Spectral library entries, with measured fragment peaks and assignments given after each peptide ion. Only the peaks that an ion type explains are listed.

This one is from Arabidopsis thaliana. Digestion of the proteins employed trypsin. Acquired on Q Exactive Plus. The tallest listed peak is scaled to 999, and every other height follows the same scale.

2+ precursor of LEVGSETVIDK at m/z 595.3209
84.0449:109 [imm E-H2O]  84.0813:100 [imm K-NH3]  86.0969:946 [imm L/I]  102.0552:166 [imm E]  129.1024:185 [y1-H2O]
130.0862:102 [y1-NH3]  145.0612:48 [internal-GS]  147.1130:150 [y1]  157.0972:63 [internal-VG]  183.1131:89 [internal-TV-H2O]
201.1232:59 [internal-TV]  215.1388:932 [a2]  243.1338:999 [b2]  262.1402:110 [y2]  375.2248:156 [y3]
575.3388:92 [y5]  704.3878:42 [y6]  791.4133:104 [y7]  848.4343:601 [y8]  947.5035:699 [y9]
1076.5410:69 [y10]
Confidence in the match: 99%

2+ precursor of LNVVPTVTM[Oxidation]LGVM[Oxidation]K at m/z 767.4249
129.1022:71 [y1-H2O]  147.1132:36 [y1]  199.1073:39 [internal-PT]  200.1397:36 [a2]  201.1239:30 [internal-TV]
211.1076:52 [b2-NH3]  214.1187:39 [internal-NV]  228.1342:999 [b2]  294.1473:23 [y2]  299.2075:49 [a3]
310.1769:30 [b3-NH3]  313.1868:61 [internal-NVV]  327.2025:868 [b3]  398.2773:59 [a4]  426.2711:66 [b4]
450.2372:32 [y4]  522.7930:32 [y10-CH4SO^2+]  554.7905:80 [y10^2+]  563.3217:34 [y5]  646.3613:25 [y6-CH4SO]
747.4059:28 [y7-CH4SO]  811.4034:49 [y7]  910.4655:29 [y8]  947.5272:25 [y9-CH4SO]  1011.5179:27 [y9]
1044.5746:408 [y10-CH4SO]  1108.5724:421 [y10]  1143.6349:36 [y11-CH4SO]
Confidence in the match: 99%

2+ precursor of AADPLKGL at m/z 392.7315
70.0657:110 [imm P]  84.0812:52 [imm K-NH3]  86.0968:999 [imm L/I]  88.0397:30 [imm D]  115.0867:536 [a2]
143.0813:417 [b2]  159.0757:19 [internal-AD-CO]  183.1491:34 [internal-PL-CO]  185.0924:34 [internal-DP-CO]  186.1233:49 [internal-KG]
187.0714:50 [internal-AD]  211.1431:57 [internal-PL]  213.0868:110 [internal-DP]  242.1865:58 [internal-LK]  258.1078:87 [b3]
264.1810:115 [y5^2+]  317.2172:212 [y3]  326.1699:117 [internal-DPL]  339.2379:75 [internal-PLK]  396.2609:24 [internal-PLKG]
430.3025:36 [y4]  454.2642:29 [internal-DPLK]  527.3544:238 [y5]  642.3826:40 [y6]
Confidence in the match: 95%

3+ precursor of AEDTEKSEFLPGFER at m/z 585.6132
155.0814:88 [internal-PG]  173.0921:135 [a2]  175.1190:104 [y1]  201.0867:110 [b2]  217.0827:30 [internal-DT]
240.1342:57 [internal-EK-H2O]  258.1449:72 [internal-EK]  303.1556:362 [y5^2+]  364.1490:34 [internal-SEF]  372.1644:34 [b7-H2O^2+]
431.1905:25 [internal-PGFE]  451.2294:55 [y3]  492.2461:42 [internal-KSEF]  508.2513:228 [y4]  588.2776:51 [y5-NH3]
605.3044:999 [y5]  674.3005:26 [b6]  718.3878:45 [y6]  865.4548:36 [y7]  872.3604:36 [b8-H2O]
890.3735:101 [b8]  1009.4450:35 [a9]  1019.4307:25 [b9-H2O]  1037.4418:162 [b9]  1081.5234:62 [y9]
Confidence in the match: 99%

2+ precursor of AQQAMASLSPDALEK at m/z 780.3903
129.1024:577 [y1-H2O]  130.0868:76 [y1-NH3]  147.1130:187 [y1]  172.1072:168 [a2]  173.1279:83 [internal-SL-CO]
182.0916:74 [b2-H2O]  183.0758:247 [b2-NH3]  200.1026:999 [b2]  201.1230:88 [internal-SL]  276.1550:95 [y2]
311.1343:247 [b3-NH3]  328.1615:433 [b3]  331.1432:181 [internal-QAM]  382.1722:123 [b4-NH3]  389.2370:93 [y3]
399.1975:384 [b4]  402.1792:116 [internal-QAMA]  460.2751:179 [y4]  530.2388:165 [b5]  671.8394:142 [y13-H2O^2+]
672.3566:726 [y6]  759.3900:793 [y7]  872.4730:359 [y8]  959.5010:799 [y9]  1030.5403:839 [y10]
1161.5790:667 [y11]  1232.6200:532 [y12]  1343.6527:183 [y13-NH3]  1360.6818:259 [y13]
Confidence in the match: 99%

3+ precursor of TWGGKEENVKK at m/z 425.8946
101.1080:33 [imm K]  102.0552:34 [imm E]  129.1022:999 [y1-H2O]  130.0862:184 [y1-NH3]  147.1127:323 [y1]
159.0918:165 [imm W]  186.1237:70 [internal-GK]  228.1705:34 [internal-VK]  243.1451:45 [internal-GGK]  257.1973:34 [y2-H2O]
260.1390:706 [a2]  270.1241:25 [b2-H2O]  275.2068:124 [y2]  288.1335:167 [b2]  372.1869:35 [internal-GGKE]
373.1340:27 [internal-EEN]  374.2767:29 [y3]  429.2377:35 [y7-NH3^2+]  437.7511:63 [y7^2+]  466.2653:49 [y8^2+]
472.2037:24 [internal-EENV]  485.7687:63 [y9-H2O^2+]  486.2635:67 [y9-NH3^2+]  488.3181:50 [y4]  494.7740:836 [y9^2+]
579.3047:31 [y10-NH3^2+]  587.8134:117 [y10^2+]  617.3581:73 [y5]  728.3927:29 [y6-H2O]  746.4037:195 [y6]
988.5370:37 [y9]
Confidence in the match: 99%